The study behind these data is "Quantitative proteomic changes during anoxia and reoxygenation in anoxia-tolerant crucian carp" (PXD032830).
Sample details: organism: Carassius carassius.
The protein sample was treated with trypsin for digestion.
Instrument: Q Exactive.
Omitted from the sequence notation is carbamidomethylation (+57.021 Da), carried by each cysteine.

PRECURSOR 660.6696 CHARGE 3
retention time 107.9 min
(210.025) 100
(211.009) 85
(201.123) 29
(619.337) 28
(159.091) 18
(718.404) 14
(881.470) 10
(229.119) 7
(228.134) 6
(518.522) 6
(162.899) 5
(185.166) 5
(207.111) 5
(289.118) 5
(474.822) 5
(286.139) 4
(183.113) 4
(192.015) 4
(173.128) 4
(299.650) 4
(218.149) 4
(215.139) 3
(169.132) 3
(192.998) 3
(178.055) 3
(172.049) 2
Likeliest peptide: DLDQTEGLGVAYVSNSIAK, highly likely, 90%
Molecular formula: C85H138N22O32
Precursor mass error: +1.1 ppm
Backbone bonds with an ion: 5 of 18
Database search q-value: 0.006
Fragment annotation: 201.123: a2 | 619.337: y6 | 718.404: y7 | 881.470: y8 | 229.119: b2 | 228.134: internal GLG | 218.149: y2